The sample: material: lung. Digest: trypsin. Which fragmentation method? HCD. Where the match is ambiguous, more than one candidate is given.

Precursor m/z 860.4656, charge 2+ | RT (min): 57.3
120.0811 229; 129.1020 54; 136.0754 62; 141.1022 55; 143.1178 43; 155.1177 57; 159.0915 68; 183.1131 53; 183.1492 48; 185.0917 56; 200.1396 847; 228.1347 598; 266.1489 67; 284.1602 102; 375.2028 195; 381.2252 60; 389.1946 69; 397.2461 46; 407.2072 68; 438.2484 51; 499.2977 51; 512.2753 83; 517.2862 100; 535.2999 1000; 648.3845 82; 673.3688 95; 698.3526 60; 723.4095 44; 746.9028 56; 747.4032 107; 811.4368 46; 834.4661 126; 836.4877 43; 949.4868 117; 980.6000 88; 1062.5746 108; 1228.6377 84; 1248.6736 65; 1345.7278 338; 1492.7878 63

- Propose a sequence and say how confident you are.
  NIFPSVLDWIPGPHK
Chance of being right: 99%

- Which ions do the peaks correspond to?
  120.0811 imm. F
129.1020 y1-H2O
159.0915 imm. W
185.0917 internal-PS
200.1396 a2
228.1347 b2
266.1489 internal-PSV-H2O
284.1602 internal-PSV
375.2028 b3
381.2252 y3
389.1946 internal-PGPH
397.2461 internal-PSVL
438.2484 y4
512.2753 internal-PSVLD
535.2999 y5
648.3845 y6
673.3688 y12++
698.3526 internal-PSVLDW
746.9028 y13++
834.4661 y7
949.4868 y8
1062.5746 y9
1248.6736 y11
1345.7278 y12
1492.7878 y13

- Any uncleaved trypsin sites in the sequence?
  No, none.

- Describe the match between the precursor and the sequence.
  Compared with the calculated m/z (860.4645), the error amounts to +1.3 ppm.